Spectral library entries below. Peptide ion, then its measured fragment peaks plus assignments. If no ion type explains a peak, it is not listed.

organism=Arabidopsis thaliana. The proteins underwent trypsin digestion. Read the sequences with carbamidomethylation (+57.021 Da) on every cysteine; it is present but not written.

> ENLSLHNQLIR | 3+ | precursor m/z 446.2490
175.119	0.31 [y1]
226.082	0.24 [b2-H2O]
244.092	0.10 [b2]
251.150	0.17 [int. LH]
288.203	0.25 [y2]
320.171	0.06 [int. SLH-H2O]
338.180	0.07 [int. SLH]
382.214	0.11 [y6-NH3^2]
390.726	1.00 [y6^2]
401.286	0.18 [y3]
438.755	0.08 [y7-NH3^2]
482.272	0.08 [y8-NH3^2]
490.784	0.55 [y8^2]
512.319	0.06 [y4-NH3]
529.344	0.13 [y4]
547.325	0.27 [y9^2]
626.361	0.10 [y5-NH3]
643.383	0.66 [y5]
780.438	0.28 [y6]
Confidence in the match: 0.99

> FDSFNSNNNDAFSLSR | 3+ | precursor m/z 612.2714
175.119	0.22 [y1]
235.108	0.23 [a2]
262.151	0.11 [y2]
263.103	0.25 [b2]
305.167	0.10 [y5^2]
350.136	0.12 [b3]
375.235	0.15 [y3]
462.267	0.55 [y4]
609.334	1.00 [y5]
680.370	0.28 [y6]
795.396	0.38 [y7]
909.434	0.10 [y8]
Confidence in the match: 0.99